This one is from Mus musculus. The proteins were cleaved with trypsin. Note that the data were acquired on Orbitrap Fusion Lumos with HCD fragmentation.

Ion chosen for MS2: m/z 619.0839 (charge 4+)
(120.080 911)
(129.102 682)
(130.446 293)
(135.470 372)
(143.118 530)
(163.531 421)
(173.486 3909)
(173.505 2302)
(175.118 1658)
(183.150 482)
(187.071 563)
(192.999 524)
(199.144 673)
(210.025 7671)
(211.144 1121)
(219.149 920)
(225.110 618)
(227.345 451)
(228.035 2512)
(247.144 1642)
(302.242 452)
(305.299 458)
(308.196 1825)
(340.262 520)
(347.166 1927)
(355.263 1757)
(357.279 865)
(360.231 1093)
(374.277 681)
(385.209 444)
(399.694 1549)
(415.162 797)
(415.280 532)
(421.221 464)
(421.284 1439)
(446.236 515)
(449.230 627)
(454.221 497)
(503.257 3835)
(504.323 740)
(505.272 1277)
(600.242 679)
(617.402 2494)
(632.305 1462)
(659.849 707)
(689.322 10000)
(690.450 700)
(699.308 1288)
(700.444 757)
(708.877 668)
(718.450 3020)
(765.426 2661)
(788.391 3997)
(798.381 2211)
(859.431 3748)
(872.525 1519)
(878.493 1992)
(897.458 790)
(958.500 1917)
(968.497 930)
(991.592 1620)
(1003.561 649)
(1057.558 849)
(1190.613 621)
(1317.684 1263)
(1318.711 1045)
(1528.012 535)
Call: LPPLPVTPGMEGAGVVVAVGEGVGDR [99%]
Molecular formula: C109H181N29O34S; Calculated mass: 2472.3046 Da; Intensity explained: 47%; Bonds covered: 18 of 25; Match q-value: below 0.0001; Organism: Mus musculus; Stretches of unproven order: L1-P2, P5-V6, P8-G9, E11-G14, G24-D25
Identified fragments: y1 (175.118) | y3 (347.166) | y4 (446.236) | y5 (503.257) | y6 (632.305) | y7 (689.322) | y8 (788.391) | y9 (859.431) | y10 (958.500) | y11 (1057.558) | b2 (211.144) | b3 (308.196) | b4 (421.284) | b6 (617.402) | b7 (718.450) | b9 (872.525) | b10 (1003.561) | b14 (1317.684) | b7-H2O (700.444) | a2 (183.150) | internal EG (187.071) | internal VV (199.144) | internal PGME (415.162)